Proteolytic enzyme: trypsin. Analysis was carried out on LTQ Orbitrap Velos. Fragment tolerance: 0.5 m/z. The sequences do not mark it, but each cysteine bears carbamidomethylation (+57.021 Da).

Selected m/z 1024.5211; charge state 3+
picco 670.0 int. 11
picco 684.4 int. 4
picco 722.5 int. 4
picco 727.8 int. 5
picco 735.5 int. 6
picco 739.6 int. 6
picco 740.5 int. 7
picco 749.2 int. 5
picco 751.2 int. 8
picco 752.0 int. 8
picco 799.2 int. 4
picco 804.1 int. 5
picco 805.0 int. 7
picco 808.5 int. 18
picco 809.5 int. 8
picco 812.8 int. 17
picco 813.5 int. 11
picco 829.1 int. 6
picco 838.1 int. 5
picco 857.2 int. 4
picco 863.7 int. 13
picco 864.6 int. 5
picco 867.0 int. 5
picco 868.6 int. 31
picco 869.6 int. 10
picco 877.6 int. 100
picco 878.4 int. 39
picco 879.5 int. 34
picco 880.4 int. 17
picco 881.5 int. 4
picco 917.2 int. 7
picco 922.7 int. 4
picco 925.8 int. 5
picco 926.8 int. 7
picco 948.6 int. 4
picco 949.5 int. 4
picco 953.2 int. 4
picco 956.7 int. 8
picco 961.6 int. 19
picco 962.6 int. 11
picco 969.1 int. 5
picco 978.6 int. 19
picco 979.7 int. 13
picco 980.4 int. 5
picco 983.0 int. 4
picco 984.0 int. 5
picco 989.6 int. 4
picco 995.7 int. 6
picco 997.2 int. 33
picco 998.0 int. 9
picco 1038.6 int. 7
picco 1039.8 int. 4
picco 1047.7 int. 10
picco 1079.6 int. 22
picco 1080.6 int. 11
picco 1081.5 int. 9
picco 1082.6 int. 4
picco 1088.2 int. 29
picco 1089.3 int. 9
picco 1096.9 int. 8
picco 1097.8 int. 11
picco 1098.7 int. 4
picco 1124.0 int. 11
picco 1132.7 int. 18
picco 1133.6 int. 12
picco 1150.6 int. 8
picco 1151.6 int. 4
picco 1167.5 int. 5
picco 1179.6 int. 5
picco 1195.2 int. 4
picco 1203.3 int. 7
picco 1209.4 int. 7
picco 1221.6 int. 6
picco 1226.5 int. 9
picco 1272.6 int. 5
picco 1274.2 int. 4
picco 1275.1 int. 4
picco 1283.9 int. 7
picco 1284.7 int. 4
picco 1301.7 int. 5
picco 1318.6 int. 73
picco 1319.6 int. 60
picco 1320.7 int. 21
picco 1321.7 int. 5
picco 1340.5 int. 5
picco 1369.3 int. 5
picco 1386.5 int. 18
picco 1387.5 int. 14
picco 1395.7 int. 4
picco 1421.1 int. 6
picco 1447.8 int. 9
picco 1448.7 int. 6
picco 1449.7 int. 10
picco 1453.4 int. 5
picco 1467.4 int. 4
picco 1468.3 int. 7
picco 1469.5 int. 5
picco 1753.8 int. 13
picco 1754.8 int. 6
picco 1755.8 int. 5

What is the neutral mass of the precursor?
The m/z less the proton mass (1.00728), all multiplied by 3, is 3070.541 Da.

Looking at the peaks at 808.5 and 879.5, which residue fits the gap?
A difference of 71.0 is observed; it matches alanine (A), residue mass 71.0.

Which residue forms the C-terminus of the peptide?
The residue is arginine (R).

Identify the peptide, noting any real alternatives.
- HYNIRPTAGAQEGTQEPAATVASTLQFGR 99%

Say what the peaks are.
670.0 is b12 2+, 684.4 is b5, 808.5 is y7, 809.5 is y7 13C, 868.6 is b16-H2O 2+, 877.6 is b16 2+, 879.5 is y8, 880.4 is y8 13C, 961.6 is b18 2+, 978.6 is y9, 979.7 is y9 13C, 997.2 is b19 2+, 1047.7 is b20 2+, 1079.6 is y10, 1080.6 is y10 13C, 1088.2 is b21-H2O 2+, 1096.9 is b21 2+, 1124.0 is b22-NH3 2+ or b22-H2O 2+, 1132.7 is b22 2+, 1150.6 is y11, 1151.6 is y11 13C, 1221.6 is y12, 1226.5 is b24 2+, 1272.6 is y25 2+, 1301.7 is y13-NH3, 1318.6 is y13, 1319.6 is y13 13C, 1386.5 is y27 2+, 1395.7 is b13, 1447.8 is y14, 1448.7 is y14 13C, 1449.7 is b28 2+, 1753.8 is b16, 1754.8 is b16 13C

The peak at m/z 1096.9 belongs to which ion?
m/z 1096.9 = b21 2+; the first 21 residues (HYNIRPTAGAQEGTQEPAATV), charge 2+.